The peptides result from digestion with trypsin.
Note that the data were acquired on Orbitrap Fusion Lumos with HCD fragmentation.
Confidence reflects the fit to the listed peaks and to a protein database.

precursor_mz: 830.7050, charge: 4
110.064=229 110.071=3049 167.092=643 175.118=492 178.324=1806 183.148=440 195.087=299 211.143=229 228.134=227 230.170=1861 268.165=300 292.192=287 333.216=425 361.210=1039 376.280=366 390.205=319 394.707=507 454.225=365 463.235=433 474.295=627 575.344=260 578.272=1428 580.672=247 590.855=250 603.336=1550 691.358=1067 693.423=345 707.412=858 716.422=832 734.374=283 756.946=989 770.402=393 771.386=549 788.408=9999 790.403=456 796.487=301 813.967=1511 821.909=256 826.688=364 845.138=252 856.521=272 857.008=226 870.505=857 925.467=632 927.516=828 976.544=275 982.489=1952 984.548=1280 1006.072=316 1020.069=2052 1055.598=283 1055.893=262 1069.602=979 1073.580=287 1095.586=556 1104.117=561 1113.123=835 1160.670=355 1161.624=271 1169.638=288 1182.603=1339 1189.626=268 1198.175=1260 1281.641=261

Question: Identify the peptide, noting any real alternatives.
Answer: (+229.16)-MLEIDPQK(+229.16)VNINGGAVSLGHPIGMSGAR
P(correct): 0.99

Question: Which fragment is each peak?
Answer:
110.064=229[?] 110.071=3049[immonium H] 167.092=643[internal GH-CO] 175.118=492[y1] 178.324=1806[?] 183.148=440[internal PI-CO] 195.087=299[internal GH] 211.143=229[internal PI] 228.134=227[internal NI] 230.170=1861[intact tag] 268.165=300[internal PIG] 292.192=287[?] 333.216=425[a1] 361.210=1039[b1] 376.280=366[?] 390.205=319[y4] 394.707=507[y8²⁺] 454.225=365[internal IDPQ] 463.235=433[y9²⁺] 474.295=627[b2] 575.344=260[a3] 578.272=1428[y6] 580.672=247[?] 590.855=250[?] 603.336=1550[b3] 691.358=1067[y7] 693.423=345[?] 707.412=858[b8²⁺] 716.422=832[b4] 734.374=283[?] 756.946=989[b9²⁺] 770.402=393[y8-H2O] 771.386=549[y8-NH3] 788.408=9999[y8] 790.403=456[?] 796.487=301[internal PQK(+229.16)VN] 813.967=1511[b10²⁺] 821.909=256[?] 826.688=364[?] 845.138=252[?] 856.521=272[?] 857.008=226[?] 870.505=857[b11²⁺] 925.467=632[y9] 927.516=828[?] 976.544=275[?] 982.489=1952[y10] 984.548=1280[b14²⁺] 1006.072=316[?] 1020.069=2052[b15²⁺] 1055.598=283[?] 1055.893=262[?] 1069.602=979[b16²⁺] 1073.580=287[?] 1095.586=556[?] 1104.117=561[b17-H2O²⁺] 1113.123=835[b17²⁺] 1160.670=355[b18-H2O²⁺] 1161.624=271[?] 1169.638=288[?] 1182.603=1339[y12] 1189.626=268[?] 1198.175=1260[b19²⁺] 1281.641=261[?]

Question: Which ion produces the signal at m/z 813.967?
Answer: m/z 813.967 corresponds to b10²⁺, i.e. the first 10 residues (MLEIDPQKVN), charge 2+.

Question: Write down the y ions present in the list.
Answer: y1, y4, y6, y7, y8, y9, y10 and y12.

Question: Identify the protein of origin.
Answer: Acetyl-CoA acetyltransferase, mitochondrial (ACAT1, P24752), residues 366 to 393.

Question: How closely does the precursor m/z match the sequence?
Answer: Calculated m/z: 830.7059; error: -1.1 ppm.